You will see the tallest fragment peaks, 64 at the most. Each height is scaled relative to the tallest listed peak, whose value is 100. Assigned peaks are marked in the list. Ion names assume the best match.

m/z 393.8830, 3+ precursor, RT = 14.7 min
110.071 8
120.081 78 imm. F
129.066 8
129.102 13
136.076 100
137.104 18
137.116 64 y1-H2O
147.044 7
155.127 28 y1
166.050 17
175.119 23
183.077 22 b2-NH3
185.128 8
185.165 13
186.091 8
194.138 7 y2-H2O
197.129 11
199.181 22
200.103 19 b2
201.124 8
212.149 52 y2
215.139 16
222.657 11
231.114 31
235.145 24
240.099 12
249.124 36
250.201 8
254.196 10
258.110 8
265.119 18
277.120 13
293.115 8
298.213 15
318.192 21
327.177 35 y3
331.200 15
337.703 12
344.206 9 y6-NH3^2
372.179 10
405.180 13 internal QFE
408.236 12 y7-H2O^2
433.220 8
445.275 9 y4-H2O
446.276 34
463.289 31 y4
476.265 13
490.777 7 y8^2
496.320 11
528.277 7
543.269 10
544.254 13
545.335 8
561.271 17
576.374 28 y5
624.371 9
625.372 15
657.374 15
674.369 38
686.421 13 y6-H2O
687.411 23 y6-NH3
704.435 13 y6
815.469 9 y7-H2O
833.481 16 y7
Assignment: AQFEQLK[Label:13C(6)15N(2)]DGK[Label:13C(6)15N(2)], probability 99%
Formula: C39[13C]12H82N10[15N]4O17
Error: +0.5 ppm
Explained intensity: 40%
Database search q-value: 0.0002
Protein: Plectin (PLEC, Q15149)
Taxon: Homo sapiens
Neutral mass: 1178.627 Da
Residues whose order the peaks leave open: A1-Q2

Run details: This sample is of Homo sapiens origin. Experimental condition: strain: PC-3; material: cells; extract: streptavidin pull-down of APEX-biotinylated proteins; silac mix: light empty-vector APEX control and heavy APEX-G3BP1. enzyme=trypsin. Acquired on Orbitrap Fusion Lumos with HCD.